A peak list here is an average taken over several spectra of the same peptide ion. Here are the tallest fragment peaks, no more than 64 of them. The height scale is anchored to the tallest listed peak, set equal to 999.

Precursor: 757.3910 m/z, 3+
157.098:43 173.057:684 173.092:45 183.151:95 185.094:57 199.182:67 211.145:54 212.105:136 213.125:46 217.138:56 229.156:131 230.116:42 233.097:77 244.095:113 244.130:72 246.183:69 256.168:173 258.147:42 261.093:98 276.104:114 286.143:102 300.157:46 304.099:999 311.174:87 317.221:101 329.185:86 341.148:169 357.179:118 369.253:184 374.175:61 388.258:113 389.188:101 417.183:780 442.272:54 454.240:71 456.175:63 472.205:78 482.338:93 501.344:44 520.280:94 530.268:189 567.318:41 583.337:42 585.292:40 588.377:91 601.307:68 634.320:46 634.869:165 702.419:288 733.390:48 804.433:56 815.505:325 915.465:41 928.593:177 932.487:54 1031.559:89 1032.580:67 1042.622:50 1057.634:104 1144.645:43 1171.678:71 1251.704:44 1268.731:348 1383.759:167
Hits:
1. EMLIAD(co2)GIDPNELLNSLAAVK	0.99
Chemical formula: C98H164N24O35S
Intensity explained: 39%
Source protein: DNA-binding protein H-NS (hns, P0ACF8)
Protein positions: 63-83
Taxon: Escherichia coli
Order taken from the database: E1-M2, I4-I8, V20-K21
Peak identities: 229.156 is y2-17, 233.097 is a2, 246.183 is y2, 256.168 is LAA internal, 261.093 is b2, 286.143 is GID internal, 317.221 is y3, 341.148 is PNE internal, 357.179 is NEL internal, 374.175 is b3, 388.258 is y4, 454.240 is PNEL internal, 456.175 is DPNE internal, 501.344 is y5, 567.318 is PNELL internal, 588.377 is y6, 634.869 is y12^2, 702.419 is y7, 815.505 is y8, 928.593 is y9, 1057.634 is y10, 1171.678 is y11, 1251.704 is y12-17, 1268.731 is y12, 1383.759 is y13

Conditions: The sample derives from Escherichia coli. Spectra were acquired by HCD fragmentation.